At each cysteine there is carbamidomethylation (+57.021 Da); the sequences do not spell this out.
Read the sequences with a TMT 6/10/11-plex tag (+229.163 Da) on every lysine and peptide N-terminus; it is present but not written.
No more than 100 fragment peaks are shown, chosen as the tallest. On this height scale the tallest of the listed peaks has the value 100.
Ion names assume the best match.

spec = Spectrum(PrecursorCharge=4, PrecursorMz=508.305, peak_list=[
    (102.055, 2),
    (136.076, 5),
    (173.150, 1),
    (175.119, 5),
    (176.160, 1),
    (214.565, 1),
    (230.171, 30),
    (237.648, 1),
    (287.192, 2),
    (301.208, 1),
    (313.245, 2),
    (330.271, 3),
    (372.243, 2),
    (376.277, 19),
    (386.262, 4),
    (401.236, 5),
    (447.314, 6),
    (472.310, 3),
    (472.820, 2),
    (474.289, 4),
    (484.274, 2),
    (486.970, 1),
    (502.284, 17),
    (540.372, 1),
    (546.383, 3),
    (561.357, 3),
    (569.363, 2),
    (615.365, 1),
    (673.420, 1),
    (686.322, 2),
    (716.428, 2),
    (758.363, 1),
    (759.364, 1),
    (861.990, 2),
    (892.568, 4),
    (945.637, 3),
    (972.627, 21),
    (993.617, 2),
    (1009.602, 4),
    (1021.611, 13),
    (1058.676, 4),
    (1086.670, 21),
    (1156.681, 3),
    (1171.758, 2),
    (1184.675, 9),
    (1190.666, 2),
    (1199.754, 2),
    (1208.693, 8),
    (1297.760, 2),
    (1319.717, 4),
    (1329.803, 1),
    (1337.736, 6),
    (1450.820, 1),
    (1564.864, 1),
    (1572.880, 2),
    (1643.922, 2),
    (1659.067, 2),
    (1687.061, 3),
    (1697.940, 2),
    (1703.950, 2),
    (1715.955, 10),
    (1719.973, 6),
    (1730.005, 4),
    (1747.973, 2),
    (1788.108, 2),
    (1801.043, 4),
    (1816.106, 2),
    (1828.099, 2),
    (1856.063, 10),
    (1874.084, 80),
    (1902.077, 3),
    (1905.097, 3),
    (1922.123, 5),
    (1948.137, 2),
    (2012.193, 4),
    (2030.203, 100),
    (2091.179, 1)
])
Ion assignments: y1 +R (175.119) | y6 (1009.602) | y10 (1730.005) | b1 +A (301.208) | b2 +A (372.243) | b4 +YK (892.568) | b5 +E (1021.611) | b6 +Y (1184.675) | b7 +I (1297.760) | y4-NH3 (716.428) | a5 (993.617) | a6 (1156.681) | p (2030.203) | immonium E (102.055) | immonium Y (136.076) | whole tag (230.171)
Best match: AAYKEYISNKR (0.90)
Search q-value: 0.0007
Protein match: Nucleolar transcription factor 1 (UBTF, P17480)
Protein positions: 643-653
Organism: Homo sapiens
Residues whose order the peaks leave open: Y3-K4, S8-K10

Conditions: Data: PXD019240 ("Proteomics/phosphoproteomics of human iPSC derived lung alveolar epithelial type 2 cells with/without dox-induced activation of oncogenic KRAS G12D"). The sample under study is from Homo sapiens. Recorded for this sample: strain: iPSC line with NKX2-1 GFP and SFTPC tdTomato reporters; material: iPSC-derived alveolar epithelial type 2 cells; genotype: doxycycline-inducible KRAS G12D in AAVS1; extract: whole proteome; tmt mix: doxycycline vs vehicle. The protease here was trypsin. MS instrument: Q Exactive HF-X. Fragment m/z values are singly charged equivalents where a charge could be assigned, and as recorded otherwise.